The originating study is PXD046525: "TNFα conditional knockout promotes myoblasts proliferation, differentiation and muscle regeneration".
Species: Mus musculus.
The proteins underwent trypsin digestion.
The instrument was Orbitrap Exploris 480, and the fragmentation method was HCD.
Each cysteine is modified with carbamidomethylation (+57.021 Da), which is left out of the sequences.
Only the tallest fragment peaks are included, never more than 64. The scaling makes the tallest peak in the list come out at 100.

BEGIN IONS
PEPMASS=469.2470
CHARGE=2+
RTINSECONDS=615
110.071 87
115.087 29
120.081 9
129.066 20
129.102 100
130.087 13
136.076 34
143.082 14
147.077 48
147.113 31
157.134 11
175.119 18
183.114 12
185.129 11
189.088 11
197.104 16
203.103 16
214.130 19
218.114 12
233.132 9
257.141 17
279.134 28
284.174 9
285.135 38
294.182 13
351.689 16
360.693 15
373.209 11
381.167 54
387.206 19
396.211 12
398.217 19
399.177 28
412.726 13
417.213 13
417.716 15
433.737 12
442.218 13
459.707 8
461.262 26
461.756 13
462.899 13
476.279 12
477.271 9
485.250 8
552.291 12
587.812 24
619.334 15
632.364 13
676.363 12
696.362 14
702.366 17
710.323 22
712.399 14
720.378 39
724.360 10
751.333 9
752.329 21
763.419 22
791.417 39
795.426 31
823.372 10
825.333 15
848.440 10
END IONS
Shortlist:
#1 GRPGPPGTAGA 99%
Mods: none
Molecular formula: C39H64N14O13
Monoisotopic mass: 936.4777 Da
Intensity explained: 26%
Bond coverage: 6 of 10
Protein match: Collagen alpha-1(I) chain (Col1a1, P11087)
Position in protein: 300-310
Precursor neutral mass: 936.479 Da
Assignments:
- y2-H2O, 129.066
- y2, 147.077
- b2-NH3, 197.104
- b2, 214.130
- y3, 218.114
- b5(2+), 233.132
- b8-H2O(2+), 351.689
- b8(2+), 360.693
- b9-H2O(2+), 387.206
- b9(2+), 396.211
- b7, 619.334
- b8-H2O, 702.366
- b8, 720.378
- y9, 724.360
- a9, 763.419
- b9, 791.417
- b10, 848.440